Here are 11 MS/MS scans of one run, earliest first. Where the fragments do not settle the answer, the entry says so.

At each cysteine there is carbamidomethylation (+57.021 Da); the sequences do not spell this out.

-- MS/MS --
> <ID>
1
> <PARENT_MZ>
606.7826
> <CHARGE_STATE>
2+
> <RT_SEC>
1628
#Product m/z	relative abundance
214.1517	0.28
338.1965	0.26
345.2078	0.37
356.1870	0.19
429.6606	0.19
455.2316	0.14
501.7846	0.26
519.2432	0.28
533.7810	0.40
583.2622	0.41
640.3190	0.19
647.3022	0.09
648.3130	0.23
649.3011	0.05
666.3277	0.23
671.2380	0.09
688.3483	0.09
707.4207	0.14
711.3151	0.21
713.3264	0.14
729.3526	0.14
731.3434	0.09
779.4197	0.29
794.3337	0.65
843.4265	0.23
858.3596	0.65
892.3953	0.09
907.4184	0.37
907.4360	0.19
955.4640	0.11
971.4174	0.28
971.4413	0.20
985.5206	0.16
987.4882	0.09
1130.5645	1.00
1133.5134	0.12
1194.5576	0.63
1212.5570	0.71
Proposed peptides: unknown

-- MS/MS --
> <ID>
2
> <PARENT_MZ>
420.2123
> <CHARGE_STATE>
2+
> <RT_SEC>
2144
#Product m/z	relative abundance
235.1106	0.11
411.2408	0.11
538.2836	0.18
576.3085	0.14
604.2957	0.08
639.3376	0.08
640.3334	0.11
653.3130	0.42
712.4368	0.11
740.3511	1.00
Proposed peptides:
- VSDDLYK (confidence 0.90)
Fragment annotation: [(538.2836, "y4"), (653.3130, "y5"), (740.3511, "y6")]

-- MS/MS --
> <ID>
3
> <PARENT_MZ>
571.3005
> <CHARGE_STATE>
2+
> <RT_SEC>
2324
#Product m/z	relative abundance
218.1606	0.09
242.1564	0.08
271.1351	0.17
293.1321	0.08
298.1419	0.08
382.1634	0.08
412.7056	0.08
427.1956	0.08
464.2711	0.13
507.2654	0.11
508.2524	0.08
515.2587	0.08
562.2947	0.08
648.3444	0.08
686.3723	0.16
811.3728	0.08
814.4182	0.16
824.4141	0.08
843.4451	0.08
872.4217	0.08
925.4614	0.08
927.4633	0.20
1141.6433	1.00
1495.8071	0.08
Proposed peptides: none found

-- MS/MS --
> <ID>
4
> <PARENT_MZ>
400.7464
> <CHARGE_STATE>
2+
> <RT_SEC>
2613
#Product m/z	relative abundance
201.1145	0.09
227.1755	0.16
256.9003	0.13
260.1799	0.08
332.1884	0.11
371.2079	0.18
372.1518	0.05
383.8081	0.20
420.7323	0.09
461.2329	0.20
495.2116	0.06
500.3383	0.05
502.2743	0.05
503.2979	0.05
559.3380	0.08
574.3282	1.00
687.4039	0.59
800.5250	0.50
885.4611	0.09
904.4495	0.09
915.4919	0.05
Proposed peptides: not identified

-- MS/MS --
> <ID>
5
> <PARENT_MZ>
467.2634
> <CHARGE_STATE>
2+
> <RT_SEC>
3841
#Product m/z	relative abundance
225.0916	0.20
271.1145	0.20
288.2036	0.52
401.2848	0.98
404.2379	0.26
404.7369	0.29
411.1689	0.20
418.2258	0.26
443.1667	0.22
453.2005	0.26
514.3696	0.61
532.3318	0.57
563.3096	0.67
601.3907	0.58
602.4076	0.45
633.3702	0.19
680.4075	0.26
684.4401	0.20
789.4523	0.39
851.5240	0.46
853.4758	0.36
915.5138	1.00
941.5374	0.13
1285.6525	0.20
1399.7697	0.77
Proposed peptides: no peptide assigned

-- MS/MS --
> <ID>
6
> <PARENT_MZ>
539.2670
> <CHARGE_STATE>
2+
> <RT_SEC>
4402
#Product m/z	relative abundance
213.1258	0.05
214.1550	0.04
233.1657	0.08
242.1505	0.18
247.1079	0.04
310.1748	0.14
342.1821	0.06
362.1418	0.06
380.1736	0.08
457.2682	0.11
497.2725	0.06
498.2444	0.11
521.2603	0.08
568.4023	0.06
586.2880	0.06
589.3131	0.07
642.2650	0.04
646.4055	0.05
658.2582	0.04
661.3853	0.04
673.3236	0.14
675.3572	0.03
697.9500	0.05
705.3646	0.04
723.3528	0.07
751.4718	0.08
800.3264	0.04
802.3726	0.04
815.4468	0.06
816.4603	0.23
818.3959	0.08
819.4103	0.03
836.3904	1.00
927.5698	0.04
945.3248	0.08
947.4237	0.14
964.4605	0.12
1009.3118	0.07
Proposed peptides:
- LQYSEFYK (confidence 0.85)
Fragment annotation: [(214.1550, "a2"), (242.1505, "b2"), (310.1748, "y2"), (586.2880, "y4"), (673.3236, "y5"), (836.3904, "y6"), (947.4237, "y7-NH3")]

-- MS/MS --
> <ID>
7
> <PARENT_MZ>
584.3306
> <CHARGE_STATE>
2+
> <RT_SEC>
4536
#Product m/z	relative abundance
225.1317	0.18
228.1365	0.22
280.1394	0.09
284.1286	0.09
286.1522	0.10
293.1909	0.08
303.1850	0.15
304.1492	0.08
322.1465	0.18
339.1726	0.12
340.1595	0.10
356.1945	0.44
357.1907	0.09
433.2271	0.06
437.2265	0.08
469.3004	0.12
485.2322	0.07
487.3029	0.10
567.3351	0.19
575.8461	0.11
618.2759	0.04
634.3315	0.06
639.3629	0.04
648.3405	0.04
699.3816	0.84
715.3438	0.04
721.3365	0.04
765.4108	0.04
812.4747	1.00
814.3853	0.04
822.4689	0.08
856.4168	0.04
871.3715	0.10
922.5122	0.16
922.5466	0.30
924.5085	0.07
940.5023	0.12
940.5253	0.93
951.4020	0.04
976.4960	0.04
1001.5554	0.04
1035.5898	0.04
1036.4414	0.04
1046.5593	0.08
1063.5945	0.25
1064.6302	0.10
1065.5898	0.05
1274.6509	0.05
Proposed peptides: none found

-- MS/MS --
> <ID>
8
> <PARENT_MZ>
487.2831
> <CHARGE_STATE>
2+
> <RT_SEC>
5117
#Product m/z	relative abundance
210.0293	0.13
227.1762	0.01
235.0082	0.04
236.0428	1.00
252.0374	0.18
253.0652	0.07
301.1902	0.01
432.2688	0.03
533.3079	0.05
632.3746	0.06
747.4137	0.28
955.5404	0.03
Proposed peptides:
- LIDVTGLSR (confidence 0.60)
Fragment annotation: [(227.1762, "b2"), (533.3079, "y5"), (632.3746, "y6"), (747.4137, "y7")]

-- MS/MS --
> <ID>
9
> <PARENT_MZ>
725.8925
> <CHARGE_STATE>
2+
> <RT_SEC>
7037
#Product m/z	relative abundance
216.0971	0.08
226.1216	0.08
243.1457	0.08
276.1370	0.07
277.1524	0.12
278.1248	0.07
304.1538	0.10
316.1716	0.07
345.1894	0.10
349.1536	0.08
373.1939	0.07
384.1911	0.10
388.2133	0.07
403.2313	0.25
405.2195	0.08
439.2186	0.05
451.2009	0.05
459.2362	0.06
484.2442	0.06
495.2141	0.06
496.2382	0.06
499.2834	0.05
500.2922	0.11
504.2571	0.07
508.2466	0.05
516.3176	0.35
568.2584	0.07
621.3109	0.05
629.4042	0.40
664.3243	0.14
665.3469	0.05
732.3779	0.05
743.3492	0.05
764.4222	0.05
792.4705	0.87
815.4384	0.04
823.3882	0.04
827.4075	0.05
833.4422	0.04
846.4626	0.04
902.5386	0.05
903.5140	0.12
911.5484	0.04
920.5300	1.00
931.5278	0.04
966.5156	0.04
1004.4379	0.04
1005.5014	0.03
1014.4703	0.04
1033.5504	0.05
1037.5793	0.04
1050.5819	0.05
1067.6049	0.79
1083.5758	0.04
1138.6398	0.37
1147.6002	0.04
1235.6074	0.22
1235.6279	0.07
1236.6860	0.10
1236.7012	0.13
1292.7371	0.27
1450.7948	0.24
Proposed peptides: no reliable match

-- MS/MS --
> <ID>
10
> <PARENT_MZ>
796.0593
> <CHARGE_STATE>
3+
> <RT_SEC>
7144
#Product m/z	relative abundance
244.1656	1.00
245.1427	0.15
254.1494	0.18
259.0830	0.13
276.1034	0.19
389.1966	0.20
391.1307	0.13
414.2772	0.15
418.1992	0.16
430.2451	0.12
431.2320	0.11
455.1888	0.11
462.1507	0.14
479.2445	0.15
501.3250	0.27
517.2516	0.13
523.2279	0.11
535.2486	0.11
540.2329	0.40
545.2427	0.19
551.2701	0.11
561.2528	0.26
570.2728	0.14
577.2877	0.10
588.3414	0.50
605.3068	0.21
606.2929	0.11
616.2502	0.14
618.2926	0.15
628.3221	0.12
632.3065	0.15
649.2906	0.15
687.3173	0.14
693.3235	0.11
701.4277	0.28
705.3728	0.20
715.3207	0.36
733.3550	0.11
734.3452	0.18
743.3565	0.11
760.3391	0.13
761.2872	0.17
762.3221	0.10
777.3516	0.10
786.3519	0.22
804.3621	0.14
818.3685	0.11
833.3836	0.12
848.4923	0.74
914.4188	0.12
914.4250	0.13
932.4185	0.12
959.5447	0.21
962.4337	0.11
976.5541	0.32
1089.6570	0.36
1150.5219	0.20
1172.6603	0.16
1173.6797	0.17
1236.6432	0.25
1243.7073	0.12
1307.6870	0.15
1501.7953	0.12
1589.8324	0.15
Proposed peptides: no confident match

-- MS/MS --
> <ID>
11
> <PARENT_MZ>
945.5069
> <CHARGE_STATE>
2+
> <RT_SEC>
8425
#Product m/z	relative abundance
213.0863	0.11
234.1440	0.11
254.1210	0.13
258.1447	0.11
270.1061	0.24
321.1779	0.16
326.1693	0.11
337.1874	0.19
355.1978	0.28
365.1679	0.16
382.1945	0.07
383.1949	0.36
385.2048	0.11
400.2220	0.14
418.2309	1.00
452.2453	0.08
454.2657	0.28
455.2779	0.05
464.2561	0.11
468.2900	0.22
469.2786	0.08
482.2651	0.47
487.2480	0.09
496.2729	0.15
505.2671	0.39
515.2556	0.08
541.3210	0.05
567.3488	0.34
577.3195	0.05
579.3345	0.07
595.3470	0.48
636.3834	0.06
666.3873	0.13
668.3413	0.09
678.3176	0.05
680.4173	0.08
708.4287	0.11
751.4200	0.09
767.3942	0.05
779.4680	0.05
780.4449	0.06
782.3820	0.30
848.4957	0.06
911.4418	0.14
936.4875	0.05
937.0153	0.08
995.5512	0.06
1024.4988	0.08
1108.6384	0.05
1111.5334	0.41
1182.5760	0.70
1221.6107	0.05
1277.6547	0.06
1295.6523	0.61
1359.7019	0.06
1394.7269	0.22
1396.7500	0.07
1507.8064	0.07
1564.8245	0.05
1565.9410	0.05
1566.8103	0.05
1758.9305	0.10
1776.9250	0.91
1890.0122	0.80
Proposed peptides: no peptide assigned

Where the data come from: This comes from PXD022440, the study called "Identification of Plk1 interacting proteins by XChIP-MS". Sample: Xenopus laevis. Formaldehyde cross-linked nuclei, sonication, immunoprecipitation with anti-Plk1 or pre-immune serum on protein A Sepharose, short SDS-PAGE, in-gel trypsin digestion; nanoRSLC C18 75 cm, 180 min gradient, TripleTOF 4600, DDA top 20 CID. Sample details: material: chromatin immunoprecipitate from sperm nuclei replicated in egg extract; extract: formaldehyde cross-linked chromatin immunoprecipitation, in-gel tryptic digest. Protein digestion was performed with trypsin. Instrument used: TripleTOF 4600.